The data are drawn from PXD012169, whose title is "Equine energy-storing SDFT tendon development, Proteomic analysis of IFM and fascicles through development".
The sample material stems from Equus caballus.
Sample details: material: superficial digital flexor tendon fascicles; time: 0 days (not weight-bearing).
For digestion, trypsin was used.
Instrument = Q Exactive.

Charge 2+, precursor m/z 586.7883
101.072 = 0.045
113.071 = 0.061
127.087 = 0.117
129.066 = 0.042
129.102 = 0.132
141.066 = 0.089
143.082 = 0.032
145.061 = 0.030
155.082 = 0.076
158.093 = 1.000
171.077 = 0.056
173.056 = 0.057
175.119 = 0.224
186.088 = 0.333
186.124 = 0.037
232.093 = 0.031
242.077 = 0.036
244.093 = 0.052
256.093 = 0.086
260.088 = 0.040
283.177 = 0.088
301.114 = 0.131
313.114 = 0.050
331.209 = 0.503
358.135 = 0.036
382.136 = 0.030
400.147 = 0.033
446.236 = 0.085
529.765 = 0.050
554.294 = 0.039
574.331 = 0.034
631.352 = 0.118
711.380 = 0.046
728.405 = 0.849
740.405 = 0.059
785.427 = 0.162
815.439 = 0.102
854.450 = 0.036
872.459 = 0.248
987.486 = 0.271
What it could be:
  (cam)-GADGSPGKDGVR (prob. 90%)
Elemental formula: C46H77N17O19
Monoisotopic mass: 1171.5582 Da
Share of listed intensity explained: 84%
Bond coverage: 10 of 11
Source protein: Collagen type I alpha 1 chain (COL1A1, A0A9L0RB71)
Location: 743-754
Organism: Equus caballus
Explained peaks:
y1: 175.119
y3: 331.209
y4: 446.236
y5: 574.331
y6: 631.352
y7: 728.405
y8: 815.439
y9: 872.459
y10: 987.486
y11^2+: 529.765
b2: 186.088
b3: 301.114
b4: 358.135
y7-NH3: 711.380
y9-H2O: 854.450
a2: 158.093
internal-PG-CO: 127.087
internal-GS: 145.061
internal-PG: 155.082
internal-DG: 173.056
internal-GK: 186.124
internal-DGS-H2O: 242.077
internal-ADG: 244.093
internal-DGS: 260.088
internal-PGK: 283.177
internal-PGKDGV: 554.294